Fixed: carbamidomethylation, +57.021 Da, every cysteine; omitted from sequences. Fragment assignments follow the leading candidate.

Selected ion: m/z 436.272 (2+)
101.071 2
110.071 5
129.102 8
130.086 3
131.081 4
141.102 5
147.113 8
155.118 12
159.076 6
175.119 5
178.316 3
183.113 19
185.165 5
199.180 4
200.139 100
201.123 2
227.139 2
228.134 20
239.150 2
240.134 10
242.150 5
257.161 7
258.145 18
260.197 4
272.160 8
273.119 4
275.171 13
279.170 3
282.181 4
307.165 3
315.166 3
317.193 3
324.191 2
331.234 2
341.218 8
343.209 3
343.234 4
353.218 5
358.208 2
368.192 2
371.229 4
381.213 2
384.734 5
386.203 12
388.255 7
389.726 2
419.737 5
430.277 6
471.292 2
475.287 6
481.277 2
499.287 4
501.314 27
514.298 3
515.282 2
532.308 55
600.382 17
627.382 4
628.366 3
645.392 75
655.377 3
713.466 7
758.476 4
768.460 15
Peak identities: 175.12 y1 +R; 317.19 y3 +AA; 430.28 y4 +L; 501.31 y5 +A; 600.38 y6 +V; 713.47 y7 +L; 159.08 b2 +SA; 272.16 b3 +L; 371.23 b4 +V; 353.22 b4-H2O; 131.08 a2; 343.23 a4
Top candidate: SALVALAAR
Est. probability: 99%
Calculated mass: 870.5287 Da
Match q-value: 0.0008
Observed mass: 870.529 Da
Residues whose order the peaks leave open: S1-A2
Further peaks fit a co-eluting peptide: NLLSNAIK [z=2] - 147.11 y1; 228.13 b2; 260.20 y2; 331.23 y3; 341.22 b3; 532.31 y5; 645.39 y6; 758.48 y7

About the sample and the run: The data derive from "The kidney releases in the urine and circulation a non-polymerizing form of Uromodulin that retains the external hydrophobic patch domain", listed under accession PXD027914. The sample: organism: Homo sapiens; method: Orbitrap Fusion Lumos, trypsin digest, EThcD. The protease used was trypsin. Ion dissociation was performed by HCD.